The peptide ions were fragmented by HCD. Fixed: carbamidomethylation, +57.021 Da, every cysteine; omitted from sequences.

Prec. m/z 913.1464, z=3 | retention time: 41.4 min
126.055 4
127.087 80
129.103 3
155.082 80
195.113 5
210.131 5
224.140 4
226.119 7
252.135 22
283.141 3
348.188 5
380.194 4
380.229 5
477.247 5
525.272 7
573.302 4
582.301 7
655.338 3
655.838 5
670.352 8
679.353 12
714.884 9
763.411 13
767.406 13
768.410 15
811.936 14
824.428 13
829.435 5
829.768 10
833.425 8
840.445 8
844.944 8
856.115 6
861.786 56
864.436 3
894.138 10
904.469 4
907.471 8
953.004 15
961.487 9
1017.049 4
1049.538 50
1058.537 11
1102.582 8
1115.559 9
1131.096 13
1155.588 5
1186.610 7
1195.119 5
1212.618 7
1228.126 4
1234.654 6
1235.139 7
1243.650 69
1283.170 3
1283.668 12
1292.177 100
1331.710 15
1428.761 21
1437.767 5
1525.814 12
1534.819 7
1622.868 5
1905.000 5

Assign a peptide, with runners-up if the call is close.
GPPPQGGNKPQGPPPPGKPQGPPPQGGSK (0.99)

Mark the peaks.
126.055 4 n/a
127.087 80 a2
129.103 3 y1-H2O
155.082 80 b2
195.113 5 int. PP
210.131 5 n/a
224.140 4 a3
226.119 7 int. PQ
252.135 22 b3
283.141 3 int. PQG
348.188 5 y4
380.194 4 int. PPQG
380.229 5 int. PPGK
477.247 5 b5
525.272 7 y11(2+)
573.302 4 y6
582.301 7 int. PQGGNK
655.338 3 b14(2+)
655.838 5 n/a
670.352 8 y7
679.353 12 n/a
714.884 9 y15(2+)
763.411 13 y16(2+)
767.406 13 y8
768.410 15 n/a
811.936 14 y17(2+)
824.428 13 y9
829.435 5 y26(3+)
829.768 10 y26(3+) M+1
833.425 8 b9
840.445 8 y18(2+)
844.944 8 b18(2+)
856.115 6 n/a
861.786 56 y27(3+)
864.436 3 n/a
894.138 10 y28(3+)
904.469 4 y19(2+)
907.471 8 prec-NH3(3+)
953.004 15 y20(2+)
961.487 9 n/a
1017.049 4 y21(2+)
1049.538 50 y11
1058.537 11 b11
1102.582 8 y23(2+)
1115.559 9 b12
1131.096 13 y24(2+)
1155.588 5 n/a
1186.610 7 b25-H2O(2+)
1195.119 5 y25(2+)
1212.618 7 b13
1228.126 4 n/a
1234.654 6 y13
1235.139 7 y26-NH3(2+)
1243.650 69 y26(2+)
1283.170 3 y27-H2O(2+)
1283.668 12 y27-NH3(2+)
1292.177 100 y27(2+)
1331.710 15 y14
1428.761 21 y15
1437.767 5 n/a
1525.814 12 y16
1534.819 7 n/a
1622.868 5 y17
1905.000 5 y20